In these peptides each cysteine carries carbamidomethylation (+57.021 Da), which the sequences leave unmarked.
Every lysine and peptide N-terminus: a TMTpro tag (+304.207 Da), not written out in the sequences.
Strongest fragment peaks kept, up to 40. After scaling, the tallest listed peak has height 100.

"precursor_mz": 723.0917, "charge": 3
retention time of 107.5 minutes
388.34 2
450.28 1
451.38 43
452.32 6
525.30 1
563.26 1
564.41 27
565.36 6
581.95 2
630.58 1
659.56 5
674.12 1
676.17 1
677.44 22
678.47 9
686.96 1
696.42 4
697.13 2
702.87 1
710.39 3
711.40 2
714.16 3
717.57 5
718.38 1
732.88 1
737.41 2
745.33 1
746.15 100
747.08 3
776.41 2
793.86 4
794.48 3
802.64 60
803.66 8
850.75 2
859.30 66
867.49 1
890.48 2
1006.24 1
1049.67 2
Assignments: y1 451.38, y2 564.41, y3 677.44, b4 710.39, b7 1049.67, b8^2 581.95, b10^2 696.42, b11^2 746.15, b12^2 802.64, b13^2 859.30, y3-18 659.56, y1 13C 452.32, y2 13C 565.36, y3 13C 678.47
Assignment: GNFSPLELDNVLLK - 99%
PTMs: only the fixed ones
Monoisotopic mass: 2166.2546 Da
Mass error: -0.6 ppm
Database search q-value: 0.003
Protein's organism: Homo sapiens
Measured neutral mass: 2166.253 Da

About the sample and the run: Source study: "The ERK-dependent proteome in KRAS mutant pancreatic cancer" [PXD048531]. Source species: Homo sapiens. Urea lysis, reduction/alkylation, LysC/trypsin digestion, TMTpro 16-plex labelling, high-pH RP fractionation (24 proteome fractions; Fe-NTA then TiO2 phosphoenrichment), nanoLC C18 120 min on Orbitrap Fusion Lumos, SPS-MS3 for proteome, HCD MS2 for phosphoproteome. Recorded for this sample: material: cultured cells; health: pancreatic ductal adenocarcinoma (KRAS mutant); extract: total peptides (global proteome); multiplexed conditions: SCH772984 1 uM vs vehicle (DMSO), 1 h and 24 h; fraction: 15. For digestion, trypsin was used. Data were collected with CID fragmentation on Orbitrap Fusion Lumos. Low-resolution MS/MS; allow 0.5 m/z on fragment masses.